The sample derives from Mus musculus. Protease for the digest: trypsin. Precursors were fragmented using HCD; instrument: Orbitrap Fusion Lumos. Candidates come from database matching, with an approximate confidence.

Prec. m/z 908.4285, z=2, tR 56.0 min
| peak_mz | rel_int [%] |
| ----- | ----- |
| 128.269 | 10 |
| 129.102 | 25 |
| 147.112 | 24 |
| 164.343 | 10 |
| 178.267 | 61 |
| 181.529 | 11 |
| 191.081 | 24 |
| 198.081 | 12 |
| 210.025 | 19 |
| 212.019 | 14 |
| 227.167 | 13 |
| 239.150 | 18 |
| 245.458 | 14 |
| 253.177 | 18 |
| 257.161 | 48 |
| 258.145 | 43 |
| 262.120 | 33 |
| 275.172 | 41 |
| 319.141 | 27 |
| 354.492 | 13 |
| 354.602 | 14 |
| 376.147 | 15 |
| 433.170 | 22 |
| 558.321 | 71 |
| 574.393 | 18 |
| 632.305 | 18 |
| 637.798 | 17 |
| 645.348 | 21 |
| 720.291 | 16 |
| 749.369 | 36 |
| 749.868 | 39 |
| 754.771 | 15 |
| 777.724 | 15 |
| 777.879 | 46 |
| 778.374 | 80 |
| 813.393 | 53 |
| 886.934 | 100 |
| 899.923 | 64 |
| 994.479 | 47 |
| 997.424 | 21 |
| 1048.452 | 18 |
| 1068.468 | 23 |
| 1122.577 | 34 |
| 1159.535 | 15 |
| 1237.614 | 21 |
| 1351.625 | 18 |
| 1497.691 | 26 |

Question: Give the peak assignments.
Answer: 147.112 y1, 275.172 y2, 558.321 y5, 645.348 y6, 994.479 y9, 1122.577 y10, 1237.614 y11, 749.369 y13++, 777.879 y14++, 813.393 y15++, 191.081 b1, 262.120 b2, 319.141 b3, 129.102 y1-H2O, 257.161 y2-H2O, 258.145 y2-NH3, 899.923 precursor-NH3++, 376.147 int. PYD, 433.170 int. GPYD, 749.868 y13++ 13C

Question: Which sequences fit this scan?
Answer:
1. [Carbamyl]-FAGPYDKGEYSPSVQK | 85%

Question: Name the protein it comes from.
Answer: Uricase (Uox, P25688), residues 221 to 236.

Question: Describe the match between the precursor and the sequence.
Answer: The expected m/z is 908.4310, making the error -2.8 ppm.